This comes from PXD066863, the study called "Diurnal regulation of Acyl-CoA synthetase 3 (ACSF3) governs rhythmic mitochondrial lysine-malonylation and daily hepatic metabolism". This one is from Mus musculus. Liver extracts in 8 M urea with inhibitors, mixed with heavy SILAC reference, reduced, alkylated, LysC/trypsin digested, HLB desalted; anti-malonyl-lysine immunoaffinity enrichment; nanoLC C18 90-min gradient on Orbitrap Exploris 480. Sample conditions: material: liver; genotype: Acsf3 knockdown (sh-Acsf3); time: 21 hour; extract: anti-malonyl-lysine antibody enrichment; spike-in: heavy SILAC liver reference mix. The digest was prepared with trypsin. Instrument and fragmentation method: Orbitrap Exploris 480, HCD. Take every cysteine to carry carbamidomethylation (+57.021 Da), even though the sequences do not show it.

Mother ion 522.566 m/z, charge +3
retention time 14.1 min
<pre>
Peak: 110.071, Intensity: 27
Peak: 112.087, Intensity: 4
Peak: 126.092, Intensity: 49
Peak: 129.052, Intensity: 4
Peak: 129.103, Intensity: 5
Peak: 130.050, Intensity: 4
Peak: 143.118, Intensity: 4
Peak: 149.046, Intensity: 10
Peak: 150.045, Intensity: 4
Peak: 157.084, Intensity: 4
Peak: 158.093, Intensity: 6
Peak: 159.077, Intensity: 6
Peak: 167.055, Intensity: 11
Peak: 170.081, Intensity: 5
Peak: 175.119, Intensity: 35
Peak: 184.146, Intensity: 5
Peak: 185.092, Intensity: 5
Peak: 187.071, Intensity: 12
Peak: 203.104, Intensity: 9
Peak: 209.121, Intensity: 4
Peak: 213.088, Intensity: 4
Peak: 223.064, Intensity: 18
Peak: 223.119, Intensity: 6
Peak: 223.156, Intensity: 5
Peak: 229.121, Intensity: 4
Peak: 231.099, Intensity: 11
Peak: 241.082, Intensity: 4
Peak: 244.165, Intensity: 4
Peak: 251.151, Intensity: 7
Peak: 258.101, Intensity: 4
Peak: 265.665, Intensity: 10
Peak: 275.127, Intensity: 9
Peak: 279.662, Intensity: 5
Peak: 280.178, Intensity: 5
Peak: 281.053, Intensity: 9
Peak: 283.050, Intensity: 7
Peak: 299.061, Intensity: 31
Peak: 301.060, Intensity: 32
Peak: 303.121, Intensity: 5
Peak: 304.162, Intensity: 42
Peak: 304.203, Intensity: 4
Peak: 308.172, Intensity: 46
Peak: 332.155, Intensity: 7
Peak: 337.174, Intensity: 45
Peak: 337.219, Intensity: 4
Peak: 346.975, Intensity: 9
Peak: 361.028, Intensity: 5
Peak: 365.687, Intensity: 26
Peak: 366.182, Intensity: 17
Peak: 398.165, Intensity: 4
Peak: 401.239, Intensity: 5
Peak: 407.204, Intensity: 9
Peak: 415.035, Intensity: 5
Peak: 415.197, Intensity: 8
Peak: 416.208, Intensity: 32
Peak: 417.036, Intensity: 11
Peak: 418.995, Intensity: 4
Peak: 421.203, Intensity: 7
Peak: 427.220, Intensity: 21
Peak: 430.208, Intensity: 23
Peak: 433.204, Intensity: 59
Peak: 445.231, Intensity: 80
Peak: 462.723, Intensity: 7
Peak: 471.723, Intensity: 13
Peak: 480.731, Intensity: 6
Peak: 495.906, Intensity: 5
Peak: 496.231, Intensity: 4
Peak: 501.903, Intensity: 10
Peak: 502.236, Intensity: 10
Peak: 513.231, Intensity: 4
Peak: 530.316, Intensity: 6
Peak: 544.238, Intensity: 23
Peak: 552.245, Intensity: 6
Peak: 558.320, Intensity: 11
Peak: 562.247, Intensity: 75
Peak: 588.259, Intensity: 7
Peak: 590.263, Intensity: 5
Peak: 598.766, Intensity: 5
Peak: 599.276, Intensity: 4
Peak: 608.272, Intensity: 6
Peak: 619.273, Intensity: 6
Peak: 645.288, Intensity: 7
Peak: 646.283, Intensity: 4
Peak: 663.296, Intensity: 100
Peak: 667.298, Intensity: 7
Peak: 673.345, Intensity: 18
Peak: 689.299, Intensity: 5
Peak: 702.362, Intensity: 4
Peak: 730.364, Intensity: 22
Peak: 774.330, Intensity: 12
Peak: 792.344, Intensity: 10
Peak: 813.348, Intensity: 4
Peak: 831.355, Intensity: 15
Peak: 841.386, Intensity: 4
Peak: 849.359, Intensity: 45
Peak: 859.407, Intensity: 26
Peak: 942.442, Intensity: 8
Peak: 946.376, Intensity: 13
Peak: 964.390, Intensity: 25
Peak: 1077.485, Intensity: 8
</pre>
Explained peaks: 175.119 = y(1) +R, 304.162 = y(2) +E, 433.204 = y(3) +E, 562.247 = y(4) +E, 663.296 = y(5) +T, 332.155 = y(5)(2+), 792.344 = y(6) +E, 849.359 = y(7) +G, 964.390 = y(8) +D, 158.093 = y(1)-NH3, 415.197 = y(3)-H2O, 544.238 = y(4)-H2O, 645.288 = y(5)-H2O, 774.330 = y(6)-H2O, 831.355 = y(7)-H2O, 946.376 = y(8)-H2O, 598.766 = y(10)-H2O(2+), 667.298 = y(11)-H2O(2+), 110.071 = imm(H), 112.087 = imm(R-NH3)
Potential peptides:
1. K[Malonyl]HHLDGETEEER (firm, 99%)
PTMs: malonylation on K1
Elemental formula: C63H96N20O27
Matched intensity: 37%
Backbone bonds with an ion: 8 of 11
Protein match: Glutathione S-transferase Mu 1 (Gstm1, P10649)
Precursor neutral mass: 1564.676 Da